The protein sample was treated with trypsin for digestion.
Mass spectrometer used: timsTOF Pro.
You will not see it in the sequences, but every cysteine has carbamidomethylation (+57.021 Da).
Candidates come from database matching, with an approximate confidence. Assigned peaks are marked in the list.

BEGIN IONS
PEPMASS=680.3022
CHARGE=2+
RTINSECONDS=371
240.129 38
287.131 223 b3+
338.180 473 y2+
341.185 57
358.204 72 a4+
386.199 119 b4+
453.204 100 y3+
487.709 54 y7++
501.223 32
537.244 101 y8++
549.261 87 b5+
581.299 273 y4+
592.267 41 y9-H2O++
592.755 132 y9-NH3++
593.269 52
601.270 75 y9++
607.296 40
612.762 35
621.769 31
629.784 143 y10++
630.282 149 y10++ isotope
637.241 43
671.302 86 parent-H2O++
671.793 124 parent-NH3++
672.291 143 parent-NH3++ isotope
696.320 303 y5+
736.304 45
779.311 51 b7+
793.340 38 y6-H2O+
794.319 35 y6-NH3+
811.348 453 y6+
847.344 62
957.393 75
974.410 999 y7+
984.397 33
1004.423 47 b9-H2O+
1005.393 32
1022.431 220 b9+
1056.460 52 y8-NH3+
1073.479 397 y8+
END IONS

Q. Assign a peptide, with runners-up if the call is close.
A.
* TGQVYDDKDYR | confident, 99%

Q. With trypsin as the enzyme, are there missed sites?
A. The peptide has 1, after K8.